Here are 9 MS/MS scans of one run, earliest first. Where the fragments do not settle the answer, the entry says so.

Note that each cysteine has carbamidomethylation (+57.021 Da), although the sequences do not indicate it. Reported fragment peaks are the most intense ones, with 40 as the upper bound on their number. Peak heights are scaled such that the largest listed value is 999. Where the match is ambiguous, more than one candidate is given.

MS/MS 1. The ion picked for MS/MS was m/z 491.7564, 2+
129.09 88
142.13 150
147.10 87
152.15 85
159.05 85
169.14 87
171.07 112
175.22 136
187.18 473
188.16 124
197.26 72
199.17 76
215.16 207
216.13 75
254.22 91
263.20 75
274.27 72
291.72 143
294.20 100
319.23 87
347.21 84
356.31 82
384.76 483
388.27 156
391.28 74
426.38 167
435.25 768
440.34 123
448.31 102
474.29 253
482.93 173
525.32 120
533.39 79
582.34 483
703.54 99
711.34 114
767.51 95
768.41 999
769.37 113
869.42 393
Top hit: LTGEGHNVR, 99%
Explained peaks: 175.22: y1 | 187.18: a2 | 197.26: b2-18 | 215.16: b2 | 254.22: b3-18 | 263.20: y4^2 | 274.27: y2 | 291.72: y5^2 | 356.31: y6^2 | 384.76: y7^2 | 388.27: y3 | 426.38: y8-18^2 | 435.25: y8^2 | 482.93: parent-18^2 | 525.32: y4 | 582.34: y5 | 711.34: y6 | 768.41: y7 | 769.37: y7 iso1 | 869.42: y8

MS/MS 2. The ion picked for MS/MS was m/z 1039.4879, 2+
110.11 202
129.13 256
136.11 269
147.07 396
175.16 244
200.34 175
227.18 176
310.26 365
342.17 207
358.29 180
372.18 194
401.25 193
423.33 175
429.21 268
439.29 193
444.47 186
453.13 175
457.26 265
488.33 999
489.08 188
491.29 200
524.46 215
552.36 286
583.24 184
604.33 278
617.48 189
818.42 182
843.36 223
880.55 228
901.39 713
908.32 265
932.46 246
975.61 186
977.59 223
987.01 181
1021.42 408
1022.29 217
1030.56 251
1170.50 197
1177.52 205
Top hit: EQVGDEHIGVIPEDSYYK, 60%; something unlisted, 40%
Explained peaks: 110.11: Imm-H | 129.13: y1-18 | 136.11: Imm-Y | 147.07: y1 | 310.26: y2 | 901.39: y7 | 908.32: b8 | 1030.56: parent-18^2 | 1170.50: y10 | 1177.52: b11

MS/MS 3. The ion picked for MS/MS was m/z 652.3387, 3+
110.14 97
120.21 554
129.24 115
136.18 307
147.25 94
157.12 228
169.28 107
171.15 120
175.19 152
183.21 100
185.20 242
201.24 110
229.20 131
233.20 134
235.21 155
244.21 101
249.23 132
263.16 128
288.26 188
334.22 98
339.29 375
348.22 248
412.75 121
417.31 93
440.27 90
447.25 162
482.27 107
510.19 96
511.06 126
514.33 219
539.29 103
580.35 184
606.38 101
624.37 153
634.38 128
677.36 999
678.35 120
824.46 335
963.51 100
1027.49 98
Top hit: IAYVVQTNGGQFPYELR, 99%
Explained peaks: 120.21: Imm-F | 136.18: Imm-Y | 157.12: a2 or y1-18 | 175.19: y1 | 185.20: b2 | 288.26: y2 | 339.29: y5^2 | 348.22: b3 | 412.75: y6^2 | 417.31: y3 | 447.25: b4 | 580.35: y4 | 677.36: y5 | 678.35: y5 iso1 | 824.46: y6

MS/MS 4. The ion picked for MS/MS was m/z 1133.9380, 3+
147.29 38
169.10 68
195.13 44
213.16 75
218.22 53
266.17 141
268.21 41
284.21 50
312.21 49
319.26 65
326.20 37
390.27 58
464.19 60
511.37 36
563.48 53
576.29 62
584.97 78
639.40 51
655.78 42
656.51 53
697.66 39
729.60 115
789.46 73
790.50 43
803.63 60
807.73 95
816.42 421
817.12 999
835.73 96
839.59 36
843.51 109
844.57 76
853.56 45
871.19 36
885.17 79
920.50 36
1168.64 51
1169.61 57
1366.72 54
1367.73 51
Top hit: KRPEQPALATFAM[Oxidation]PDVPPAPTPVEPAVSVATAK, 99%
Explained peaks: 218.22: y2 | 268.21: b2-17 | 319.26: y3 | 390.27: y4 | 511.37: b4 | 576.29: y6 | 639.40: b5 | 729.60: b13^2 | 789.46: b7-18 | 807.73: y17-18^2 | 816.42: y17^2 | 835.73: b15^2 | 843.51: y9 | 844.57: y9 iso1 | 885.17: b16^2 | 920.50: b8 | 1168.64: y12 | 1366.72: y14 | 1367.73: y14 iso1

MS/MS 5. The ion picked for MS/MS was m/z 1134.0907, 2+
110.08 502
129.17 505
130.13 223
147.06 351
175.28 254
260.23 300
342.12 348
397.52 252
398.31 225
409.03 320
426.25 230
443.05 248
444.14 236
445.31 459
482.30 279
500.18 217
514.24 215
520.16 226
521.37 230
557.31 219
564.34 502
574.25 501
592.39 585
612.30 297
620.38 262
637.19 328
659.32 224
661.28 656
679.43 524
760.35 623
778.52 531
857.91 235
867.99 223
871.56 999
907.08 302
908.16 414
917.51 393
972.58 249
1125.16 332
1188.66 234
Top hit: LDLLHSVTAESETPLSEGQLK, 99%
Explained peaks: 110.08: Imm-H | 129.17: y1-18 | 147.06: y1 | 260.23: y2 | 342.12: b3 | 445.31: y4 | 557.31: y5-17 | 564.34: a5 | 574.25: y5 | 592.39: b5 | 659.32: y12^2 | 661.28: y6 | 679.43: b6 | 778.52: b7 | 871.56: y8 | 907.08: y17^2 | 972.58: y9 | 1125.16: parent-18^2 | 1188.66: y11

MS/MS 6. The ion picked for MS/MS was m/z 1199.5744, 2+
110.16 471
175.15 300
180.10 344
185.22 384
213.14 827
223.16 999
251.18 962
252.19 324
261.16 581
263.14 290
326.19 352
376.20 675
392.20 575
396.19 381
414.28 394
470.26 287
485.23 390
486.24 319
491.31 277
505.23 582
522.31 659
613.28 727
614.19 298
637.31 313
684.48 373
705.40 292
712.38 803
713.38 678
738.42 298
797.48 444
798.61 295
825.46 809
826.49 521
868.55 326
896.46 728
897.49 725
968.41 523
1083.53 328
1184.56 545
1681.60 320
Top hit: VIIM[Oxidation]DEPTDALTDTETDSLFR, 99%
Explained peaks: 175.15: y1 | 185.22: a2 | 213.14: b2 | 326.19: b3 | 505.23: y4-17 | 522.31: y4 | 637.31: y5 | 738.42: y6 | 968.41: y8 | 1083.53: y9 | 1184.56: y10 | 1681.60: y15

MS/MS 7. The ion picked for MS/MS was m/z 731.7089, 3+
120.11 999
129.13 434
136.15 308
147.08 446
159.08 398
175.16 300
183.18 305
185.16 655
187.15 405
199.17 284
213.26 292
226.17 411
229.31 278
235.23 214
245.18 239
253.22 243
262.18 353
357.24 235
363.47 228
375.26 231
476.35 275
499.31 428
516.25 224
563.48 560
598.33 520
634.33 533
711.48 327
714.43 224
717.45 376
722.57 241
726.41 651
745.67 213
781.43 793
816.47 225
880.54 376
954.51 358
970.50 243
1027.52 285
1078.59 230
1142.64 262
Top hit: VLPQSGEVQLDFVM[Oxidation]ASTLDK, 99%
Explained peaks: 120.11: Imm-F | 129.13: y1-18 | 147.08: y1 | 185.16: a2 | 213.26: b2 | 245.18: y2-17 | 262.18: y2 | 357.24: y3-18 | 375.26: y3 | 476.35: y4 | 563.48: y5 | 634.33: y6 | 711.48: b7 | 781.43: y7 | 880.54: y8 | 1027.52: y9 | 1142.64: y10

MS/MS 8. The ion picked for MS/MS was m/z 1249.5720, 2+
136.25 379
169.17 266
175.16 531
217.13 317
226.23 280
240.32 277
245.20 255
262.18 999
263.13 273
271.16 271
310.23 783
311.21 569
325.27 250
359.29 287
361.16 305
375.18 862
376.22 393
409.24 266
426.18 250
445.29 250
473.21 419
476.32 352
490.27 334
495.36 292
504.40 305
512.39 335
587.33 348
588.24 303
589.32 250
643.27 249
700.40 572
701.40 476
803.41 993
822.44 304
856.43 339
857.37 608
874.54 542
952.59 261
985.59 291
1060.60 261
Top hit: VSAYEAADDGLNMTWAPMVDVSR, 90%
Explained peaks: 136.25: Imm-Y | 169.17: b2-18 | 175.16: y1 | 240.32: b3-18 | 245.20: y2-17 | 262.18: y2 | 361.16: y3 | 476.32: y4 | 803.41: y7 | 874.54: y8 | 1060.60: y9

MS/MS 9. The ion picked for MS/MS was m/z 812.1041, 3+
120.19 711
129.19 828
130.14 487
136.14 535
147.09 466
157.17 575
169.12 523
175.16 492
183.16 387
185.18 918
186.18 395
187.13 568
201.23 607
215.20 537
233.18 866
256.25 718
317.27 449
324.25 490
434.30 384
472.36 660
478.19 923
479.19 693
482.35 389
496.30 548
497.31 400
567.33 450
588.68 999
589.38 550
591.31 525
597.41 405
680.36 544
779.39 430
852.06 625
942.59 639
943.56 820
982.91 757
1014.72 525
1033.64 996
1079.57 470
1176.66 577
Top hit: IAALTFDLDDTLYDNRPVILR, 99%
Explained peaks: 120.19: Imm-F | 136.14: Imm-Y | 157.17: a2 or y1-18 | 175.16: y1 | 185.18: b2 | 256.25: b3 | 482.35: y4-18 | 588.68: b11^2 | 597.41: y5 | 680.36: y11^2 | 852.06: y14^2 | 982.91: y16^2 or y8 | 1033.64: y17^2 | 1176.66: b11

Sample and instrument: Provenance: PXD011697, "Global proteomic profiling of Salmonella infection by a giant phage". Source species: Salmonella phage SPN3US. The sample: material: cells; medium: M9CA medium with glucose. Digestion of the proteins employed trypsin. Data were collected on Orbitrap Fusion Lumos. Low-resolution MS/MS; allow 0.5 m/z on fragment masses.